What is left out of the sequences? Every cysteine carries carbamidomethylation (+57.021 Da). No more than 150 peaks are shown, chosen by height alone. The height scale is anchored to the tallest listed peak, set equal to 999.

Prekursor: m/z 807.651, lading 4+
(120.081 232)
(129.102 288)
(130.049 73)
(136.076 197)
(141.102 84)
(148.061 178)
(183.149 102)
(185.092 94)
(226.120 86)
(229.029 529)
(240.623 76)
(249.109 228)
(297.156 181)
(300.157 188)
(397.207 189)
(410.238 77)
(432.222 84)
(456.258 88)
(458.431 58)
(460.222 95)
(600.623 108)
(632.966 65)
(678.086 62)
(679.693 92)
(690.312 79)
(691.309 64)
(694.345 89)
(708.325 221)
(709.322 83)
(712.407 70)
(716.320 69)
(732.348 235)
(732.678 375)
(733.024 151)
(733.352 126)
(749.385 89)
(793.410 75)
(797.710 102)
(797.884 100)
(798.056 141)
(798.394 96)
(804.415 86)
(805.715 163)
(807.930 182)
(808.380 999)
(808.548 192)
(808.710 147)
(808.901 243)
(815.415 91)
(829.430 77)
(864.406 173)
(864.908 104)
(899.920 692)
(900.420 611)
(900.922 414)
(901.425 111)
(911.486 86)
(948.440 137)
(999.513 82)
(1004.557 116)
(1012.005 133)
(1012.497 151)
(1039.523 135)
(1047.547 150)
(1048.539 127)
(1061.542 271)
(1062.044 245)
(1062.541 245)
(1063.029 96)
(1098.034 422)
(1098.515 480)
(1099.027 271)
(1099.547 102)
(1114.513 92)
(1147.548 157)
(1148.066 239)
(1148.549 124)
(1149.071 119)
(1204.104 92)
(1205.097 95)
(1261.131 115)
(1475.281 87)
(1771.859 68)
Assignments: 148.061 -> y1 +E, 249.109 -> y2 +T, 708.325 -> y7, 864.406 -> b15 2+, 899.920 -> b16 2+ +A, 948.440 -> b17 2+ +P, 1098.034 -> b20 2+ +IAD, 732.348 -> b20 3+, 1147.548 -> b21 2+ +V, 1204.104 -> b22 2+ +I, 130.049 -> y1-H2O, 690.312 -> y7-H2O, 226.120 -> b2-H2O, 297.156 -> PGAA internal, 300.157 -> IAD internal, 397.207 -> PIAD internal, 460.222 -> PGAAY internal, 120.081 -> imm. F, 136.076 -> imm. Y, 691.309 -> y7-H2O 13C, 709.322 -> y7 13C, 732.678 -> b20 3+ 13C, 864.908 -> b15 2+ 13C, 900.420 -> b16 2+ 13C, 900.922 -> b16 2+ 13C2, 901.425 -> b16 2+ 13C3
Candidate sequences:
- KDCFIIYQGHHGDVGAPIADVILPGAAYTE (confidence 90%)
Calculated monoisotopic mass: 3226.5757 Da | Explained intensity: 39% | Backbone bonds with an ion: 9 of 29 | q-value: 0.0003 | Precursor neutral mass: 3226.575 Da | Stretches of unproven order: K1-G15, I18-D20, P24-Y28

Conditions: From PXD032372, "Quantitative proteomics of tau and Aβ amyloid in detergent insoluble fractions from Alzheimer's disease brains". The sample analysed here came from Homo sapiens. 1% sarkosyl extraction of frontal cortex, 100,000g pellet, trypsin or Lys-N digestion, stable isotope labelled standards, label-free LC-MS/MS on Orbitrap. Sample details: material: frontal cortex; clinical group: Alzheimer's disease. The peptides come from proteins digested with Lys-N. Precursors were fragmented using HCD; instrument: Orbitrap Eclipse.